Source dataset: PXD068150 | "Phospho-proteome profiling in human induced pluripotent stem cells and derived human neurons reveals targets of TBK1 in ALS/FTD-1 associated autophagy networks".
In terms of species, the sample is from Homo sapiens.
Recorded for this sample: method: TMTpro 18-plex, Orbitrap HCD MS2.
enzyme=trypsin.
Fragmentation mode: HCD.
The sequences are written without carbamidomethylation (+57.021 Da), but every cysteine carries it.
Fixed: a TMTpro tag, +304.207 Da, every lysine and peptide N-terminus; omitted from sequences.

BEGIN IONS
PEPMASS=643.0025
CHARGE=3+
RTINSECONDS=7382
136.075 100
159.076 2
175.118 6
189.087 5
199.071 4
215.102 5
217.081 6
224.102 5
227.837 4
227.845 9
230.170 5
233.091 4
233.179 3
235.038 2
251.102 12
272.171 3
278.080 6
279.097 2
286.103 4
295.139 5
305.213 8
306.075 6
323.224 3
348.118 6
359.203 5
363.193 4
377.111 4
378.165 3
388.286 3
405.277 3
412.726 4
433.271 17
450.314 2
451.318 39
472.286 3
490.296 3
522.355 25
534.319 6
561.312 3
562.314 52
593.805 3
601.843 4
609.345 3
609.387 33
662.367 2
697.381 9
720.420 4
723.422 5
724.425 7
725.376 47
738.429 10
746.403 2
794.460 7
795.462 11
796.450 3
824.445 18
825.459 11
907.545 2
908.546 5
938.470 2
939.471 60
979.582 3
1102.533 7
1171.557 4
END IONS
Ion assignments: 451.32 is y1 +K, 522.36 is y2 +A, 609.39 is y3 +S, 738.43 is y4 +E, 825.46 is y5 +S, 433.27 is b1 +Q, 562.31 is b2 +E, 725.38 is b3 +Y, 824.45 is b4 +V, 939.47 is b5 +D, 1102.53 is b6 +Y, 720.42 is y4-H2O, 1171.56 is b7-H2O, 405.28 is a1, 534.32 is a2, 697.38 is a3, 796.45 is a4, 159.08 is int(SA), 189.09 is int(SE-CO), 199.07 is int(SE-H2O), 215.10 is int(VD), 217.08 is int(SE), 233.09 is int(YS-H2O), 251.10 is int(YS), 279.10 is int(DY), 378.17 is int(YVD), 136.08 is imm. Y, 305.21 is tag ion
Sequence: QEYVDYSESAK - 99%
Elemental formula: C73[13C]14H133N15[15N]4O29 | Monoisotopic mass: 1925.9868 Da | Precursor error: -0.6 ppm | Intensity explained: 76% | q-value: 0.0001 | Source protein: H/ACA ribonucleoprotein complex subunit DKC1 (DKC1, O60832) | Taxon: Homo sapiens | Observed mass: 1925.986 Da | Residues whose order the peaks leave open: none